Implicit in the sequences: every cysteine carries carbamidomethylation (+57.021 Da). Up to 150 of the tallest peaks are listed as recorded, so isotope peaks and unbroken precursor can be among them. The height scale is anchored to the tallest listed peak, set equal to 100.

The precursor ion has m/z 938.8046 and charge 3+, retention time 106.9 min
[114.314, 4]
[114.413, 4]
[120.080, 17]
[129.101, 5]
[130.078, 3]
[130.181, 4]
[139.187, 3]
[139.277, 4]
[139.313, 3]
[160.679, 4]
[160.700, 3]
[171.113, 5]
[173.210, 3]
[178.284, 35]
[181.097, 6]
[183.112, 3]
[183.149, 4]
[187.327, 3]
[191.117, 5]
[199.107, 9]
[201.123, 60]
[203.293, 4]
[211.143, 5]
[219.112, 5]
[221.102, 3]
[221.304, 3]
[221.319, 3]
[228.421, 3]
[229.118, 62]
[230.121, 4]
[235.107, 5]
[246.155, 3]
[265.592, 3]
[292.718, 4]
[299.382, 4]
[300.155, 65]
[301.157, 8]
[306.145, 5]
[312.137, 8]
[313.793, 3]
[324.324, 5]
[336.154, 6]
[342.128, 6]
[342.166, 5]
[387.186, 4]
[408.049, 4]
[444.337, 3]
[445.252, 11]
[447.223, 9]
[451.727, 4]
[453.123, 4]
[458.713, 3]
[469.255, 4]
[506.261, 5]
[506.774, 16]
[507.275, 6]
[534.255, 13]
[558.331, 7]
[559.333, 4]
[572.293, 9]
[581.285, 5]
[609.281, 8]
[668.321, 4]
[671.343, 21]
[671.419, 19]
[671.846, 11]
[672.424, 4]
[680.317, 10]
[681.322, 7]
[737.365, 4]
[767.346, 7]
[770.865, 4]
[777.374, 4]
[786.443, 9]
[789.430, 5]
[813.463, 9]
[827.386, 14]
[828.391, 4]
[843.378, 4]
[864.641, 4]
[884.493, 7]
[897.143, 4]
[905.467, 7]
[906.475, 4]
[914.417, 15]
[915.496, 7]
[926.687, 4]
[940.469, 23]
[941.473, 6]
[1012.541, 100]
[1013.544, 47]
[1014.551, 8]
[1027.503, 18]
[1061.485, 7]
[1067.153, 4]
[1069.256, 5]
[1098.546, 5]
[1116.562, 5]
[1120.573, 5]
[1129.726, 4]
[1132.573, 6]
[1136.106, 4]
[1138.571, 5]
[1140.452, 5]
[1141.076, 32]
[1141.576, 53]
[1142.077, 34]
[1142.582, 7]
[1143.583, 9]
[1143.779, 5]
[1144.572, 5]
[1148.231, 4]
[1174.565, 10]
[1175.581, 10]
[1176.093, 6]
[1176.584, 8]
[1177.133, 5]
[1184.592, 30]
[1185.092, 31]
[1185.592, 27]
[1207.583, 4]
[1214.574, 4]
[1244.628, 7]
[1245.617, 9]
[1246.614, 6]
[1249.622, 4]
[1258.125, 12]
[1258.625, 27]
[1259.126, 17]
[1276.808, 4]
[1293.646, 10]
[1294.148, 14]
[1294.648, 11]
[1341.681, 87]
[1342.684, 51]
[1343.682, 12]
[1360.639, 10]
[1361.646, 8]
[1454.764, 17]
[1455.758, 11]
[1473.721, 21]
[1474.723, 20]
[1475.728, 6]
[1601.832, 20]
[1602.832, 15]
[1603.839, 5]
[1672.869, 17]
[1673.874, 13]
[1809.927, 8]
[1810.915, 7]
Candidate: N(deam)LAFSPATMAHAFLPTMPEDLLAQAR
Est. probability: 0.95
Lower-ranked matches: nothing close
Mods: deamidation on N1 | Theoretical neutral mass: 2813.3881 Da | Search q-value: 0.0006 | Taxon: Homo sapiens | Measured neutral mass: 2813.392 Da | Order not fixed by the main ion series: N1-L2, P6-A10, A23-Q24, A25-R26
Annotated peaks: 120.080 -> imm. F; 171.113 -> internal-PT-CO; 181.097 -> internal-PT-H2O; 183.149 -> internal-LP-CO; 191.117 -> internal-AF-CO; 199.107 -> internal-PT; 201.123 -> a2; 211.143 -> internal-LP; 219.112 -> internal-AF; 229.118 -> b2; 230.121 -> b2 M+1; 235.107 -> internal-FS; 246.155 -> y2; 300.155 -> b3; 301.157 -> b3 M+1; 306.145 -> internal-AFS; 342.128 -> internal-PED; 445.252 -> y4; 447.223 -> b4; 469.255 -> internal-HAFL; 506.261 -> a5; 506.774 -> y9++; 507.275 -> y9++ M+1; 534.255 -> b5; 558.331 -> y5; 559.333 -> y5 M+1; 572.293 -> y10++; 609.281 -> internal-PATMAH; 671.343 -> y12++; 671.419 -> y6; 671.846 -> y12++ M+1; 672.424 -> y6 M+1; 737.365 -> b14++; 777.374 -> b15-NH3++; 786.443 -> y7; 905.467 -> y16++; 915.496 -> y8; 1012.541 -> y9; 1013.544 -> y9 M+1; 1014.551 -> y9 M+2; 1141.076 -> y21++; 1141.576 -> y21++ M+1; 1142.077 -> y21++ M+2; 1142.582 -> y21++ M+3; 1143.583 -> y10; 1184.592 -> y22++; 1185.092 -> y22++ M+1; 1185.592 -> y22++ M+2; 1244.628 -> y11; 1249.622 -> y23-NH3++; 1258.125 -> y23++; 1258.625 -> y23++ M+1; 1259.126 -> y23++ M+2; 1293.646 -> y24++; 1294.148 -> y24++ M+1; 1294.648 -> y24++ M+2; 1341.681 -> y12; 1342.684 -> y12 M+1; 1343.682 -> y12 M+2; 1360.639 -> b13; 1361.646 -> b13 M+1; 1454.764 -> y13; 1455.758 -> y13 M+1; 1473.721 -> b14; 1474.723 -> b14 M+1; 1475.728 -> b14 M+2; 1601.832 -> y14; 1602.832 -> y14 M+1; 1603.839 -> y14 M+2; 1672.869 -> y15; 1673.874 -> y15 M+1; 1809.927 -> y16

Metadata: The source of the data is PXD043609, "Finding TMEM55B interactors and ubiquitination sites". Sample origin: Homo sapiens. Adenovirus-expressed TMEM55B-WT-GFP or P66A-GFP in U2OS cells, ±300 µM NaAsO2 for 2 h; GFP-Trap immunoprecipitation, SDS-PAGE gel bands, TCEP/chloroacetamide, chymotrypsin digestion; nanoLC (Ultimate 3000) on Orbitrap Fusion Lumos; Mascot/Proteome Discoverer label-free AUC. Sample conditions: strain: U2OS; material: cells; genotype: overexpression of TMEM55B-GFP; extract: GFP immunoprecipitation, gel bands. The fragmentation method was HCD, and the measurements were made on Orbitrap Fusion Lumos.